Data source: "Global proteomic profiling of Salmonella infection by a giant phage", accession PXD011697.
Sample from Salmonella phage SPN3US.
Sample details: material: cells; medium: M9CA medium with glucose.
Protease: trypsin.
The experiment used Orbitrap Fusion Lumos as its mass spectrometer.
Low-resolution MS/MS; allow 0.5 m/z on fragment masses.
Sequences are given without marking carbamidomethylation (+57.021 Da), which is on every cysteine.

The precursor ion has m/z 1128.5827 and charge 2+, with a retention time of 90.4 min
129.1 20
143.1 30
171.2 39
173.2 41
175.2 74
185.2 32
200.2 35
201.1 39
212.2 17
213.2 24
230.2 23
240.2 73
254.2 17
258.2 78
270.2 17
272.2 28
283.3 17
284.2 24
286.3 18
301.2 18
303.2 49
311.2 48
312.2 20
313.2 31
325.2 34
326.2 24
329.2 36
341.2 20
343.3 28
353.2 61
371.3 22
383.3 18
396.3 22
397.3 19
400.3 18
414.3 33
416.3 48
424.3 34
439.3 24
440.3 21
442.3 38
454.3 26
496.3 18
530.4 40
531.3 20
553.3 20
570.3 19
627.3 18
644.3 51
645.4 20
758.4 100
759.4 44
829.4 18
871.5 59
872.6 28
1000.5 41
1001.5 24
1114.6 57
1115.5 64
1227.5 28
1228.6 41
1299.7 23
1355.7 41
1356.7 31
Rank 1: GISIAQTTEGALNEINNNLQR
Certainty: 99%
PTMs: none; Monoisotopic mass: 2255.1506 Da; Error: +0.1 ppm; Matched intensity: 59%; Observed mass: 2255.151 Da; Residues the ladder does not order: G1-I2, T7-E9, G10-A11
Peak identities: y1 at 175.2; y2 at 303.2; y3 at 416.3; y4 at 530.4; y5 at 644.3; y6 at 758.4; y7 at 871.5; y8 at 1000.5; y9 at 1114.6; y10 at 1227.5; y12 at 1355.7; b2 at 171.2; b3 at 258.2; b4 at 371.3; b5 at 442.3; b6 at 570.3; y2-NH3 at 286.3; y5-NH3 at 627.3; b3-H2O at 240.2; b4-H2O at 353.2; b5-H2O at 424.3; b6-NH3 at 553.3; a2 at 143.1; a3 at 230.2; a4 at 343.3; a5 at 414.3; y5 M+1 at 645.4; y6 M+1 at 759.4; y7 M+1 at 872.6; y8 M+1 at 1001.5; y12 M+1 at 1356.7